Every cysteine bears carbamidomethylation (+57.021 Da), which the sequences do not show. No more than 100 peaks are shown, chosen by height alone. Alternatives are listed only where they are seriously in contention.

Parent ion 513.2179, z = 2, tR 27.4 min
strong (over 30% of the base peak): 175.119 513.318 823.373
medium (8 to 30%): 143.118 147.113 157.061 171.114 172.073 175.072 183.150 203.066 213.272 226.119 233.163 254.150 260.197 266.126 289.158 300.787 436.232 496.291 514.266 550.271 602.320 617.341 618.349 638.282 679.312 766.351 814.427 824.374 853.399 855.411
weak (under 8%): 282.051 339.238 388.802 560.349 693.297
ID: SDGSENFNR (0.99)
Elemental formula: C40H60N14O18
Calculated mass: 1024.4210 Da
Mass error: +0.2 ppm
Matched intensity: 31%
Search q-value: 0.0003
Source protein: Fibrinogen-like protein 1 (Fgl1, Q5M8C6)
Residues: 129-137
Protein's organism: Rattus norvegicus
Order not fixed by the main ion series: S1-D2
Peak annotations:
  175.12 y(1)
  289.16 y(2)
  436.23 y(3)
  550.27 y(4)
  679.31 y(5)
  766.35 y(6)
  823.37 y(7)
  203.07 b(2)
  175.07 a(2)
  824.37 y(7) isotope

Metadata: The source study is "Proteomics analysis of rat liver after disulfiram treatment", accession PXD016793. Biological source: Rattus norvegicus. The sample: strain: Sprague-Dawley; material: liver; treatment: none (standard diet alone); dose: 0 mg/kg body weight; medium: standard diet; time: 12 weeks. The digesting enzyme was trypsin. Mass spectrometer Q Exactive, fragmentation HCD.